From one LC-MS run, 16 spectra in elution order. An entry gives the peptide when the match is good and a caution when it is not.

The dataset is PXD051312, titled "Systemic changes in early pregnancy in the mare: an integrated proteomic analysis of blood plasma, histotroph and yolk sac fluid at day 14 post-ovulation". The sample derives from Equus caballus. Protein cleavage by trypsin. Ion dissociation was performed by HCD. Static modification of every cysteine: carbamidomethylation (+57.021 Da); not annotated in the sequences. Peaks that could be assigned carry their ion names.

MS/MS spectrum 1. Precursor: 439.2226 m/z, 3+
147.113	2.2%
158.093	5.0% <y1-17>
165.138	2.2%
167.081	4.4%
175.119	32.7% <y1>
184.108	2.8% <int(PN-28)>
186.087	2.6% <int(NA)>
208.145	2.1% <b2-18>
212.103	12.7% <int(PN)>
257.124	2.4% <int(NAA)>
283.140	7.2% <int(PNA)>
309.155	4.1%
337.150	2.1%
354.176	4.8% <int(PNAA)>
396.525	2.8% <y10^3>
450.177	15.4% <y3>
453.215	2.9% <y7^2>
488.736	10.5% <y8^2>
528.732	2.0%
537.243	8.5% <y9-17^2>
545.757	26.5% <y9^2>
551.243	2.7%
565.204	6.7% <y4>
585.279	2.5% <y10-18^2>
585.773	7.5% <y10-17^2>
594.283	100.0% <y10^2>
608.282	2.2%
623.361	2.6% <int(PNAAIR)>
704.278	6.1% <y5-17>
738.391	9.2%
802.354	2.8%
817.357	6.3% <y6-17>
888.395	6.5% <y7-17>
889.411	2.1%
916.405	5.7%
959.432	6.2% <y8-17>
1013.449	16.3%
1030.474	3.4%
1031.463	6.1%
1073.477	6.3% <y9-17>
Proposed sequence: KPNAAIRDCDR
Confidence in the match: 0.99
Molecular formula: C52H90N20O18S
Theoretical neutral mass: 1314.6463 Da
Cleavages seen: 7 of 10
Peptide ends: one end was not made by the enzyme

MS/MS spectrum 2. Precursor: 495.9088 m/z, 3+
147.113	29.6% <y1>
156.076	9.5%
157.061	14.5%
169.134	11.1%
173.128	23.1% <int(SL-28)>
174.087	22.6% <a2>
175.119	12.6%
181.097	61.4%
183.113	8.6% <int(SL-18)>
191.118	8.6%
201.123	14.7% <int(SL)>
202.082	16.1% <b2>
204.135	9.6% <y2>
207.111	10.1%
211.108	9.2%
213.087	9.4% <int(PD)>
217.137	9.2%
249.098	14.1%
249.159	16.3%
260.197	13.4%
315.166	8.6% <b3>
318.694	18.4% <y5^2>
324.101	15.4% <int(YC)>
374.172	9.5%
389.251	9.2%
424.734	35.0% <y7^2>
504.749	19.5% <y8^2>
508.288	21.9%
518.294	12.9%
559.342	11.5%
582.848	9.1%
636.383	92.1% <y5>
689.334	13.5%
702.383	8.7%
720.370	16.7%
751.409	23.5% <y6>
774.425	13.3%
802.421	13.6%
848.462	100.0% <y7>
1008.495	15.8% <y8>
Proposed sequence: NSLYCPDYRIGK
Confidence in the match: 0.99
Molecular formula: C65H100N18O20S
Theoretical neutral mass: 1484.7082 Da
Cleavages seen: 8 of 11
Peptide ends: one end was not made by the enzyme

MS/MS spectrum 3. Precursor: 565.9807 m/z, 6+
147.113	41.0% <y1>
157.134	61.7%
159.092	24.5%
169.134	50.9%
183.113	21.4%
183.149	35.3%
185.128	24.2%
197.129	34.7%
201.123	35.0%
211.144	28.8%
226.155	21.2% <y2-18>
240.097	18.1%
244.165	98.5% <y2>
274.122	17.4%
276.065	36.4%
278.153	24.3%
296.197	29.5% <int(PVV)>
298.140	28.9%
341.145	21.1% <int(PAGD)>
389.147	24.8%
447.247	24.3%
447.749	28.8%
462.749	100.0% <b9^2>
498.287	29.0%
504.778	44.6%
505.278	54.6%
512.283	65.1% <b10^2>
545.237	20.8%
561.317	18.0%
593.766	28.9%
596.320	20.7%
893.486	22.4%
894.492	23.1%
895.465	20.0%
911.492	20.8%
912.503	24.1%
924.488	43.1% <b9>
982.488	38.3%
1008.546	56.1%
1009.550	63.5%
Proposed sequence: KERGLPAGDVLEPVQKPHEGPGEMGKPVVIPK selected as M+2
Confidence in the match: 0.60

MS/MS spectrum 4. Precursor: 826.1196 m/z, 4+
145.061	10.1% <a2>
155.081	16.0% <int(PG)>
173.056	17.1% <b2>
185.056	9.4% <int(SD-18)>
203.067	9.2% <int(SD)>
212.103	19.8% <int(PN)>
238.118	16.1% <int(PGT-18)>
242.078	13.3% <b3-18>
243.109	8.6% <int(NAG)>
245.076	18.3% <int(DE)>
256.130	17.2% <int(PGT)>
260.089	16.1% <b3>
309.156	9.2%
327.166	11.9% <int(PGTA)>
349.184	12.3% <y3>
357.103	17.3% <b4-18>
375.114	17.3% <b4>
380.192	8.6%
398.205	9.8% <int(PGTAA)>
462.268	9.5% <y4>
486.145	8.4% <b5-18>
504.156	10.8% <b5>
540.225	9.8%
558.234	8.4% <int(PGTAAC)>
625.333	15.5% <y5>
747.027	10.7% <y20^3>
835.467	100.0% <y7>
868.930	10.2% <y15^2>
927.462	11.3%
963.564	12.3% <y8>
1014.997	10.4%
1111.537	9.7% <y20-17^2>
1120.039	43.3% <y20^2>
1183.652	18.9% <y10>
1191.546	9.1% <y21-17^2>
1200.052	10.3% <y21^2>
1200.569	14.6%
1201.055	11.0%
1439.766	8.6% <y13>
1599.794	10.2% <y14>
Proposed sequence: DGSDEPGTAACPNGSFHCANAGYKPLYISSR selected as M+2
Confidence in the match: 0.99
Molecular formula: C139H207N41O49S2
Theoretical neutral mass: 3298.4408 Da
Cleavages seen: 15 of 30
Species: Equus caballus

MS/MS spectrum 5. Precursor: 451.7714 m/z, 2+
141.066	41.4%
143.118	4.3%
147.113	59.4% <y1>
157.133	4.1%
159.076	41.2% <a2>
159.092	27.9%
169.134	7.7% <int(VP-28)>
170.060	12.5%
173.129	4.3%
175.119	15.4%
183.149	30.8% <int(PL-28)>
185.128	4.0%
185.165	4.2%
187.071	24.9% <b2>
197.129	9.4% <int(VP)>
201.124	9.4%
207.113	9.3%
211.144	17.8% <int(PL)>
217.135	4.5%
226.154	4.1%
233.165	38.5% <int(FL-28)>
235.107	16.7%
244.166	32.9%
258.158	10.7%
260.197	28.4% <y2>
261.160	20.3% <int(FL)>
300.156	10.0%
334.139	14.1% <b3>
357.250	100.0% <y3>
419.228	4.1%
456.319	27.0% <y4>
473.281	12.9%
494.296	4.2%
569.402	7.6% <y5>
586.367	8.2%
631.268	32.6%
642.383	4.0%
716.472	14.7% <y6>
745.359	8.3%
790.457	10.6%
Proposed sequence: GEFLVPLK
Confidence in the match: 0.99
Molecular formula: C44H71N9O11
Theoretical neutral mass: 901.5273 Da
Cleavages seen: 6 of 7
Species: Equus caballus
Peptide ends: one end was not made by the enzyme

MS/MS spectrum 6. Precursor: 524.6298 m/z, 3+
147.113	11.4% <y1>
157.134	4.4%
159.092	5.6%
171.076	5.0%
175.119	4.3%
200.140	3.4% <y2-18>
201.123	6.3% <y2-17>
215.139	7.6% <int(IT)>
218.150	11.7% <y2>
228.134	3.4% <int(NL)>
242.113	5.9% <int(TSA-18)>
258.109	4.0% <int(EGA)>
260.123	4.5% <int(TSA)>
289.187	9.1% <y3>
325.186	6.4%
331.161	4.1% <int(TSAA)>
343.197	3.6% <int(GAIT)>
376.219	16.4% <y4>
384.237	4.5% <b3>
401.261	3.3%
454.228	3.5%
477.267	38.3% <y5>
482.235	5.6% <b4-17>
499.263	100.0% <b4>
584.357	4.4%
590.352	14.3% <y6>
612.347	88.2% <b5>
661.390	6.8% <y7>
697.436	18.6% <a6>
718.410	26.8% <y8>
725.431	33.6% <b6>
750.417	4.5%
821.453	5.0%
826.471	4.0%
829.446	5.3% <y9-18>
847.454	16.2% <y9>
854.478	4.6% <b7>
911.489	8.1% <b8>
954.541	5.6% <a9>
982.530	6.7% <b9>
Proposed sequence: RNLDLLEGAITSAAK
Confidence in the match: 0.99
Molecular formula: C67H118N20O23
Theoretical neutral mass: 1570.8679 Da
Cleavages seen: 12 of 14
Species: Equus caballus
Peptide ends: one end was not made by the enzyme

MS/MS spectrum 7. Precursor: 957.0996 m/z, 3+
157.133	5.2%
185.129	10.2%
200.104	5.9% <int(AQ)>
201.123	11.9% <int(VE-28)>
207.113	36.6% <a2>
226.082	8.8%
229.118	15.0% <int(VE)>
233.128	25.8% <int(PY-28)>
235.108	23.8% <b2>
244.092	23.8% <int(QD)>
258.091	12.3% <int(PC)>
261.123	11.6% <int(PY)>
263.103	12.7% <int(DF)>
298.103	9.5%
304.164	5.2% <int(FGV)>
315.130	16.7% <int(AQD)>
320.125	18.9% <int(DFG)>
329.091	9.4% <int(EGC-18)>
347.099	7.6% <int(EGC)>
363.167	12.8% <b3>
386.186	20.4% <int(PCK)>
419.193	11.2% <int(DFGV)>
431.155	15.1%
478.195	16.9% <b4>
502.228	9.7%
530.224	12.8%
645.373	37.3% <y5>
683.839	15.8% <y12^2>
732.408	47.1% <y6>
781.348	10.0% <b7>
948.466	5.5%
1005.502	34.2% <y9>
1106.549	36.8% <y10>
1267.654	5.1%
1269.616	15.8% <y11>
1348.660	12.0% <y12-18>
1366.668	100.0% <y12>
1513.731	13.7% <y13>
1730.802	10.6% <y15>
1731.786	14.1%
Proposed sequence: YAQDFGVVEEGCFPYTGTDSPCKLK selected as M+1
Confidence in the match: 0.99
Molecular formula: C127H186N30O42S2
Theoretical neutral mass: 2867.2782 Da
Cleavages seen: 12 of 24

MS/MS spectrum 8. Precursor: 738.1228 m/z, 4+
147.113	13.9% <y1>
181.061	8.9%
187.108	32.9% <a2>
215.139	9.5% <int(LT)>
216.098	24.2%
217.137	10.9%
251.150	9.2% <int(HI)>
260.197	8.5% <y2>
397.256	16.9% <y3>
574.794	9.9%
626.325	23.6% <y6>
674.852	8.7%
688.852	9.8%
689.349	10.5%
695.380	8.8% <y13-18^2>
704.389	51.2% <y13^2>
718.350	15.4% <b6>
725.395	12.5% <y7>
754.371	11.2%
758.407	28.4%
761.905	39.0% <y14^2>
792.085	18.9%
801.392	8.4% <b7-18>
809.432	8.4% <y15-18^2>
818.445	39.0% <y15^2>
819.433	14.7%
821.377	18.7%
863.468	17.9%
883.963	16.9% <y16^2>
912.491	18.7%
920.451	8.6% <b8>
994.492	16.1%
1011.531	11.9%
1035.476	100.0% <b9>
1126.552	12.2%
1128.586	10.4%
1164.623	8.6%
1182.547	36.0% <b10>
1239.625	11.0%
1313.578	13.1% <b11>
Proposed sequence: DVFREATTDFMIDSRPLTQVGGDHIK selected as M+1
Confidence in the match: 0.99
Molecular formula: C128H202N36O42S
Theoretical neutral mass: 2947.4498 Da
Cleavages seen: 12 of 25
Species: Equus caballus

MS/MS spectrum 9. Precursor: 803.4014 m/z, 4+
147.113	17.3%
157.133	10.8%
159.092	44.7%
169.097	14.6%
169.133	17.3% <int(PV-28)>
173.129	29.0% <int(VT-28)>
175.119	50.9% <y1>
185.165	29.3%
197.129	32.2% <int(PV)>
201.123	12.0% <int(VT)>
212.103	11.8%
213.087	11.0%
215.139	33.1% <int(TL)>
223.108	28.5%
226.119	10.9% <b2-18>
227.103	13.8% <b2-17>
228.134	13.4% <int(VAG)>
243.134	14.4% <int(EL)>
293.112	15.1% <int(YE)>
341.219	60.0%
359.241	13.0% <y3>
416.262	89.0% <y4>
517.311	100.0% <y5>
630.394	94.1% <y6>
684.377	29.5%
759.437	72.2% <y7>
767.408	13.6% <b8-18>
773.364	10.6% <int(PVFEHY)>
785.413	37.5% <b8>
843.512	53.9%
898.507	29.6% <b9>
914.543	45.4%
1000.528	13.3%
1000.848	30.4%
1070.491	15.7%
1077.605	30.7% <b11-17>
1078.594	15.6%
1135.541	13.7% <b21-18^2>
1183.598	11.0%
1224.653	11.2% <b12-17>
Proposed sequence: KDNVAGVTLPVFEHYQEGTDSYELTGLAR selected as M+1
Confidence in the match: 0.90
Molecular formula: C142H217N37O48
Theoretical neutral mass: 3208.5677 Da
Cleavages seen: 8 of 28
Species: Equus caballus

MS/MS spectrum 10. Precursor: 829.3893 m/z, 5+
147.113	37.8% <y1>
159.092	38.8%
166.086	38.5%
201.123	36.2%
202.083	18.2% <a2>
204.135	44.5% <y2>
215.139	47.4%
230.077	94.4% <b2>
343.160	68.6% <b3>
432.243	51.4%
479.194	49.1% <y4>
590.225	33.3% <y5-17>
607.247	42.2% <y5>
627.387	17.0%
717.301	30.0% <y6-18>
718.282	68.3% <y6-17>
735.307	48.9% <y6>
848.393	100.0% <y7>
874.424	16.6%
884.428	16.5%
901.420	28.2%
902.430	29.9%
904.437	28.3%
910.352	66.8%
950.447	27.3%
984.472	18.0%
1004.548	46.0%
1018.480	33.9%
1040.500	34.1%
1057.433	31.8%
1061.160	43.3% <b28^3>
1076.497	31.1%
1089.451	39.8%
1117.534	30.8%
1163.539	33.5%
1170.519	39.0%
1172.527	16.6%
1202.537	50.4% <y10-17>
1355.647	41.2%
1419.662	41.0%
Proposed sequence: NDIPNSHILDQYRNASN[+0.9840]PLAHYDTTAEEILQQCDGK selected as M+1
Confidence in the match: 0.35
Alternative assignments: NDIPNSHILDQYRN[+0.9840]ASNPLAHYDTTAEEILQQCDGK selected as M+1, probability 0.25; NDIPN[+0.9840]SHILDQYRNASNPLAHYDTTAEEILQQCDGK selected as M+1, probability 0.20

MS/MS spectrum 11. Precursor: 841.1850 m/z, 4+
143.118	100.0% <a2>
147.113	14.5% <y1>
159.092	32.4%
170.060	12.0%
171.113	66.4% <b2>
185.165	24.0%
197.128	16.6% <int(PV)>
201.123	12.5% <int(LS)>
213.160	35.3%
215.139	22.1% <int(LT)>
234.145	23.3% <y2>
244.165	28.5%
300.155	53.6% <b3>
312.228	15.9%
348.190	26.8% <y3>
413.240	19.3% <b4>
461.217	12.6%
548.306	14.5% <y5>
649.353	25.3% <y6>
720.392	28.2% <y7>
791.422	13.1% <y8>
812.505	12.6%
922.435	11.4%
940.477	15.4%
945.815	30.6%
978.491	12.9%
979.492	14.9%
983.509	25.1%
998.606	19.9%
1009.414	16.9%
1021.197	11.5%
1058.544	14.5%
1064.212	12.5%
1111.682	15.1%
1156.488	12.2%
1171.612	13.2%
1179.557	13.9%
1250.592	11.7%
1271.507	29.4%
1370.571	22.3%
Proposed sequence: GIEILTDMSRPVELSDRETLLN[+0.9840]SAATSLNSK
Confidence in the match: 0.50
Alternative assignments: GIEILTDMSRPVELSDRETLLNSAATSLNSK selected as M+1, probability 0.05
A deamidated peptide is hard to tell from a heavier isotope of the unmodified one.

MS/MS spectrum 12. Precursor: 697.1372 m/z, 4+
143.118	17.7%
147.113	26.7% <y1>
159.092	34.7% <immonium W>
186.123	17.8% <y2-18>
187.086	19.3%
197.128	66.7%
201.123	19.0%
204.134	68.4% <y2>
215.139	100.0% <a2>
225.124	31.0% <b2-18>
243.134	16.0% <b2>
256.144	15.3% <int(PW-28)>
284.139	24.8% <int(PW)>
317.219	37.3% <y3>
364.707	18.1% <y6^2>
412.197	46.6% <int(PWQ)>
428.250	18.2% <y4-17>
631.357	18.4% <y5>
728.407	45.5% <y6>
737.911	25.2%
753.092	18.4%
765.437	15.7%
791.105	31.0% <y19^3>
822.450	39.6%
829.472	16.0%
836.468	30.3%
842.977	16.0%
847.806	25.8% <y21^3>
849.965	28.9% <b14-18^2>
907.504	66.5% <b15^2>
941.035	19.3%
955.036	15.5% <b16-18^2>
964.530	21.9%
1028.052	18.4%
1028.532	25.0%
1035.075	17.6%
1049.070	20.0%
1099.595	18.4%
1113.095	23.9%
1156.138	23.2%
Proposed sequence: ELGLDQDRIIIRFFPLEPWQIGK selected as M+2
Confidence in the match: 0.90
Molecular formula: C131H203N33O34
Theoretical neutral mass: 2782.5170 Da
Cleavages seen: 8 of 22
Species: Equus caballus

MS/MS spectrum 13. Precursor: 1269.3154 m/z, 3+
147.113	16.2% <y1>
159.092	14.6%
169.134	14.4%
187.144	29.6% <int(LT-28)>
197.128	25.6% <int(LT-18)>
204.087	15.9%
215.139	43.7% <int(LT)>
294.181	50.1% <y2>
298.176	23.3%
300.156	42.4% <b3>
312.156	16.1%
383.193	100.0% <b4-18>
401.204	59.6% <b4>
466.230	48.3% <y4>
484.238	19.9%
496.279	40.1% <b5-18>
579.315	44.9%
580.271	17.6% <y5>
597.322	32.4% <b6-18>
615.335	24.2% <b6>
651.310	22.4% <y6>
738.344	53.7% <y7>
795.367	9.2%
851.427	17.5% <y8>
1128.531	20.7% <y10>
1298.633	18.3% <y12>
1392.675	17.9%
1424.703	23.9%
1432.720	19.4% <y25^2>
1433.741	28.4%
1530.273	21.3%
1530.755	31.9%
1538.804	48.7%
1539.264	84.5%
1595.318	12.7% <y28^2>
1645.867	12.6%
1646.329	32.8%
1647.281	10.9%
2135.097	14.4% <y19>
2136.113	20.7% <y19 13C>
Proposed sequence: ADLTITLPDGYSFKFPNRLNLEAVNYLSANGDFK selected as M+2
Confidence in the match: 0.85
Molecular formula: C174H263N43O53
Theoretical neutral mass: 3802.9206 Da
Cleavages seen: 14 of 33

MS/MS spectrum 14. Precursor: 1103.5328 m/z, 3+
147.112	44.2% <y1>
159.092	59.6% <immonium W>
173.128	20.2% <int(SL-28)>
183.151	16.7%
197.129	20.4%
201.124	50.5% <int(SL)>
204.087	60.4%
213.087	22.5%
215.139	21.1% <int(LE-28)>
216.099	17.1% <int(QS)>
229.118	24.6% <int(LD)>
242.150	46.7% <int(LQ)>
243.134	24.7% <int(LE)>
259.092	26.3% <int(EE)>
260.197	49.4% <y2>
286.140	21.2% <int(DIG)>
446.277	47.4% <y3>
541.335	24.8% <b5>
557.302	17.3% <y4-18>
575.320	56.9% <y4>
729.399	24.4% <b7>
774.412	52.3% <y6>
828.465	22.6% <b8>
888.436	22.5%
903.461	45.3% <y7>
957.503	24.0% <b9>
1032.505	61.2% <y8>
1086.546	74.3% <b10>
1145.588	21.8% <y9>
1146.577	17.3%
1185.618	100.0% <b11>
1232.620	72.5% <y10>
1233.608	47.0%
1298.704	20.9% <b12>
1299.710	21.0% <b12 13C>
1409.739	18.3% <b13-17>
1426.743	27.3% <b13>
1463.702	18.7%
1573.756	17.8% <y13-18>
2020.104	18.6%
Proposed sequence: KALDIGMVEEVLQSSDETESLEEAQEWLK selected as M+2
Confidence in the match: 0.50
Alternative assignments: KALDIGMVEEVLQ[+0.9840]SSDETESLEEAQEWLK selected as M+1, probability 0.45
A deamidated peptide is hard to tell from a heavier isotope of the unmodified one.

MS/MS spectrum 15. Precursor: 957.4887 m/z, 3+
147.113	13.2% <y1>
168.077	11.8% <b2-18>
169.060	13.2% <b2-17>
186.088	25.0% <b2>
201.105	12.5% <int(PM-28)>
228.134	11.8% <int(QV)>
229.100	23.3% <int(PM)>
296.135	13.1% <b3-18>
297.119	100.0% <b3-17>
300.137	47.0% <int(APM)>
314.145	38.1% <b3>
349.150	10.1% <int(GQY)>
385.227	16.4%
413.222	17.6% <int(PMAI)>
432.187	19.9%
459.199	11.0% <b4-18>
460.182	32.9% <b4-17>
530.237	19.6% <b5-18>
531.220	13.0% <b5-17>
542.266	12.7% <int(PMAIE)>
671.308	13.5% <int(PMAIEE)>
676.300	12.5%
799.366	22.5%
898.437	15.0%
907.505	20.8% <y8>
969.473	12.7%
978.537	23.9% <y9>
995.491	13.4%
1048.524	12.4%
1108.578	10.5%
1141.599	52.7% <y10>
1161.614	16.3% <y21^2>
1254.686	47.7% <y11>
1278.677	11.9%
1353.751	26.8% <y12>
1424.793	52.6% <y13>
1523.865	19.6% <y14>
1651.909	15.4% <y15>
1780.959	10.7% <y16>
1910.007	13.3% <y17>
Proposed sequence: QGQYAPMAIEEQVAVIYAGVRGYLDK selected as M+1
Confidence in the match: 0.99
Molecular formula: C129H201N33O39S
Theoretical neutral mass: 2868.4480 Da
Cleavages seen: 14 of 25

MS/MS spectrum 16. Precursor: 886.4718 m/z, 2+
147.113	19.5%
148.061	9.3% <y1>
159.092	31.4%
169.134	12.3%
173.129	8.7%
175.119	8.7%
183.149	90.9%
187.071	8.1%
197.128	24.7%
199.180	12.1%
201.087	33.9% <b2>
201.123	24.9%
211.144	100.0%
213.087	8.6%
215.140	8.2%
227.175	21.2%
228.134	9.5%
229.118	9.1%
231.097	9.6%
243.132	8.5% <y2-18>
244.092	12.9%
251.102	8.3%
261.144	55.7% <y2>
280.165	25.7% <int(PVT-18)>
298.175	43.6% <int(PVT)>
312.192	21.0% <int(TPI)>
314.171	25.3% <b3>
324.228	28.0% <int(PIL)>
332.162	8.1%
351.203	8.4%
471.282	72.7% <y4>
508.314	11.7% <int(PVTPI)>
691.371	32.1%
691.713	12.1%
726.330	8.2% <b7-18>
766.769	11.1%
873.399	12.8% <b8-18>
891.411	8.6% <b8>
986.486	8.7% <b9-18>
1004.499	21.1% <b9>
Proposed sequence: AELATEEFLPVTPILE
Confidence in the match: 0.90
Molecular formula: C82H130N16O27
Theoretical neutral mass: 1770.9291 Da
Cleavages seen: 7 of 15
Species: Equus caballus
Peptide ends: one end was not made by the enzyme